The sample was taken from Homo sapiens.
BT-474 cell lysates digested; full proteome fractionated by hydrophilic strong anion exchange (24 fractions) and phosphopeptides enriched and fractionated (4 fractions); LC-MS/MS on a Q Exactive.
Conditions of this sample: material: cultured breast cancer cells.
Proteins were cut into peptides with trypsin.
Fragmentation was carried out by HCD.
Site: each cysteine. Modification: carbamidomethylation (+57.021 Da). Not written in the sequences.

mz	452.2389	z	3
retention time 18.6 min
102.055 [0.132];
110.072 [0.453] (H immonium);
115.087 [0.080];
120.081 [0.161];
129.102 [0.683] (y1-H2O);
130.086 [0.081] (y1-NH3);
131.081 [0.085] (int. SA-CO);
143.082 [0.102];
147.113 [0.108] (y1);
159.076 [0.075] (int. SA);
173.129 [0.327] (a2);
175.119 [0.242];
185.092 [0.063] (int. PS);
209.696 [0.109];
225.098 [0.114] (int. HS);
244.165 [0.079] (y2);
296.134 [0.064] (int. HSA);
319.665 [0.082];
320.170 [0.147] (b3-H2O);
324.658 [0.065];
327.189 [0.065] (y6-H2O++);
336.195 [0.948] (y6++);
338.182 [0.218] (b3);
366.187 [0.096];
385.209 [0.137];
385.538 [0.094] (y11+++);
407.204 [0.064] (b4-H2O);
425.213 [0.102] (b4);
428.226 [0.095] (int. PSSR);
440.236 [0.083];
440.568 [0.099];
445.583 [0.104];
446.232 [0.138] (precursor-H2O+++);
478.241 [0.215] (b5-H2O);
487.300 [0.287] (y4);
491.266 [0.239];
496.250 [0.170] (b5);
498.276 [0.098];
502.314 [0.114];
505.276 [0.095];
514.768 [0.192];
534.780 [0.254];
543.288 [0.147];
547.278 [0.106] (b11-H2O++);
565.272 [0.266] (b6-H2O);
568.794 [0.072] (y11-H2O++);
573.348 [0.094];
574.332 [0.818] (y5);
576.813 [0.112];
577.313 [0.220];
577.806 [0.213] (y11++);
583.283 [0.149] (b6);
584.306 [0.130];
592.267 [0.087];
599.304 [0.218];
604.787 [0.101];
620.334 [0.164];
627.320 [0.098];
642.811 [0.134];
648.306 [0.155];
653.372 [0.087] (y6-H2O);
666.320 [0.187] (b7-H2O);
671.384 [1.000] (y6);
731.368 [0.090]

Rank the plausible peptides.
SIHSASTPSSRPK
Estimated confidence: 0.99
Probable second peptide in the scan: RNLNEPESKDR (3+, m/z 453.23): 175.12 y1 | 498.28 b4 | 505.28 y4 | 627.32 b5 | 731.37 y6